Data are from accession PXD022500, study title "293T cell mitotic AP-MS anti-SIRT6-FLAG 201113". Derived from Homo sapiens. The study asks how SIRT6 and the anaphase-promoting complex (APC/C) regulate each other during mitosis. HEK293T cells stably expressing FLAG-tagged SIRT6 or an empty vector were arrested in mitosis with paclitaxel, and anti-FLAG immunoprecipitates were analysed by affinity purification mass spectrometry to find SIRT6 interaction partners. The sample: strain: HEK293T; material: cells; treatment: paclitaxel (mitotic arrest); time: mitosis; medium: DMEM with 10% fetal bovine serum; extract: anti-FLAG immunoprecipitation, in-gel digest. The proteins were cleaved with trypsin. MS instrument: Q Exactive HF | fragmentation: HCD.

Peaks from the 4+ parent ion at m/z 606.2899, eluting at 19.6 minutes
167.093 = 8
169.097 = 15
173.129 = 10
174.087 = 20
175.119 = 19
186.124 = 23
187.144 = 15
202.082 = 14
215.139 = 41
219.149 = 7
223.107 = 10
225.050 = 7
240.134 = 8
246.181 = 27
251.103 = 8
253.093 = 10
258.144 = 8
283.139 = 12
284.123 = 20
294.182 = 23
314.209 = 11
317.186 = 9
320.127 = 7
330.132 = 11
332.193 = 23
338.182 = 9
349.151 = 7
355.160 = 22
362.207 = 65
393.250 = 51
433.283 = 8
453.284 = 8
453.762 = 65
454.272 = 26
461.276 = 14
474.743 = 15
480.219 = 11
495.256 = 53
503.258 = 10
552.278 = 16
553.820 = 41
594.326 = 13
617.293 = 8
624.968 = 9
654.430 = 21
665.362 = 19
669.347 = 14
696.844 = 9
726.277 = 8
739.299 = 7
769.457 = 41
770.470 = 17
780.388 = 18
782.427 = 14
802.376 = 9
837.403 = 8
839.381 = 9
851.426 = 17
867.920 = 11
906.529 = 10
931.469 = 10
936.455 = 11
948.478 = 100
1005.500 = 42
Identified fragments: 332.193 y3 | 495.256 y4 | 594.326 y5 | 665.362 y6 | 780.388 y7 | 851.426 y8 | 948.478 y9 | 474.743 y9^2 | 696.844 y13^2 | 867.920 y17^2 | 936.455 y18^2 | 202.082 b2 | 258.144 y2-17 | 802.376 y15-17^2 | 174.087 a2 | 284.123 internal PAD | 349.151 internal YGQ | 355.160 internal PADA | 617.293 internal PADAVY
Candidate peptides:
#1 NSSYVHGGLDSNGK[Carboxymethyl]PADAVYGQK [0.70]